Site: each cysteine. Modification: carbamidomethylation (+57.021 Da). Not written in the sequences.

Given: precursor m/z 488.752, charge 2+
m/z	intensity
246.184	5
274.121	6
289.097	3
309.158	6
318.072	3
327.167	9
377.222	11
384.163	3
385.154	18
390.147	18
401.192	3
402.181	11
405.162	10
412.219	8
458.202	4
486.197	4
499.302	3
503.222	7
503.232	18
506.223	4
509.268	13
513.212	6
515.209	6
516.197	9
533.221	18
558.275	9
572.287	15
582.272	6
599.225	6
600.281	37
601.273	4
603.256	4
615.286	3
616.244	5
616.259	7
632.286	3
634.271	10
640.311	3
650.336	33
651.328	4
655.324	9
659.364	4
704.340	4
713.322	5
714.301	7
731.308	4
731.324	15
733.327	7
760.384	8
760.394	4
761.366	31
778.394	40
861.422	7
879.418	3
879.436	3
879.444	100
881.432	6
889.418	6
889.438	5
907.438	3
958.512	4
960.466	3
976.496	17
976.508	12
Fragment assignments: 246.18: y2 | 274.12: CL internal | 289.10: QC internal | 309.16: b3-H2O | 327.17: b3 | 377.22: y3 | 390.15: TQC internal | 402.18: QCL internal | 405.16: CLM internal | 503.23: TQCL internal | 533.22: QCLM internal | 572.29: a5 | 582.27: b5-H2O | 600.28: b5 | 650.34: y5 | 714.30: b6-NH3 | 731.32: b6 | 761.37: y6-NH3 | 778.39: y6 | 879.44: y7 | 976.50: p
Ranking:
  PTQCLMVK (prob. 0.98)
Elemental formula: C41H73N11O12S2; Calculated monoisotopic mass: 975.4882 Da; Cleavages seen: 5 of 7; Precursor neutral mass: 975.489 Da; Specificity: one end was not made by the enzyme

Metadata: Biological source: Chryseobacterium nematophagum. Experimental condition: material: culture supernatant (secreted proteins); genotype: wild type; time: overnight culture; extract: TCA precipitation. The peptides result from digestion with trypsin. Data acquired on timsTOF HT.